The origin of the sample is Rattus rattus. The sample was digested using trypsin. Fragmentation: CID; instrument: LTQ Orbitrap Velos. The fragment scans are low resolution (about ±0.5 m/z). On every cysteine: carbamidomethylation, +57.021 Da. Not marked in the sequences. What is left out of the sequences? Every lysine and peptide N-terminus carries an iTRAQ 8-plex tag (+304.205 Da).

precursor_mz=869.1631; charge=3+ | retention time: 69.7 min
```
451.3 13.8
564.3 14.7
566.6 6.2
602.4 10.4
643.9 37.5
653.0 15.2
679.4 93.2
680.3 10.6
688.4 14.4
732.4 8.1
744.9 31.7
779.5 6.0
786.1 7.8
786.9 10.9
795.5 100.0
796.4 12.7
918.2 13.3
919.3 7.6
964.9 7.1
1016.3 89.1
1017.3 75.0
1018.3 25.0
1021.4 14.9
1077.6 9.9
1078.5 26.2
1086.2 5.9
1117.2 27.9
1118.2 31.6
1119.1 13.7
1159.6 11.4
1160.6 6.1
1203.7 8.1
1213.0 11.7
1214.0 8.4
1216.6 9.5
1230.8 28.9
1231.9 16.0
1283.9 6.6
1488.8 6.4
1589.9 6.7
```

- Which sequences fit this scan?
  LNSLGEVDATALTPELLLYIR
Chance of being right: 0.99

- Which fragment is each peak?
  564.3 = y4; 566.6 = b8^2+; 643.9 = b10-H2O^2+; 653.0 = b10^2+; 679.4 = b11-H2O^2+; 688.4 = b11^2+; 732.4 = b4; 744.9 = b12^2+; 795.5 = b13^2+; 918.2 = b6; 964.9 = b16^2+; 1016.3 = y8; 1021.4 = b17^2+; 1078.5 = b18^2+; 1086.2 = y20-NH3^2+; 1117.2 = y9; 1159.6 = b19^2+; 1216.6 = b20^2+; 1488.8 = b12

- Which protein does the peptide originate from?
  Sec1 family domain containing 2 (Scfd2, Q5U2R9, Rattus norvegicus), residues 197 to 217; the same sequence is also encoded elsewhere (other genes: 1).